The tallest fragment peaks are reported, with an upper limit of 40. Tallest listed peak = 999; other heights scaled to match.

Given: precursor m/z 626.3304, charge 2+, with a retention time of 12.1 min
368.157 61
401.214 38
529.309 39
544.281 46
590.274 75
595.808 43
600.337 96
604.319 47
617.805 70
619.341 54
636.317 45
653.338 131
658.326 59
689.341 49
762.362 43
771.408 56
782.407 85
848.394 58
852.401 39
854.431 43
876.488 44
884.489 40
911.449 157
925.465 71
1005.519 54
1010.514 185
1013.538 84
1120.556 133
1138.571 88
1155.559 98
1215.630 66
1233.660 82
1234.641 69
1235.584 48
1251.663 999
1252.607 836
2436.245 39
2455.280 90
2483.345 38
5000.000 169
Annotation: 1251.66 is precursor | 1010.51 is y8 | 911.45 is y7 | 1120.56 is y9-18 | 1138.57 is y9 | 782.41 is y6 | 619.34 is y5 | 544.28 is b9-18^2
Candidate peptides:
#1 IQVEYKNETK [likely]
#2 LQVEYKNETK [unlikely]
The I/L forms fit the peaks equally well.
Precursor neutral mass: 1250.646 Da

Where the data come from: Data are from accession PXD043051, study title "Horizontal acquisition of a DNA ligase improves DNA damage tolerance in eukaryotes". The specimen is from Adineta vaga. Sample details: material: whole animal soluble protein extract. Cleavage enzyme: trypsin. Instrument: timsTOF Pro.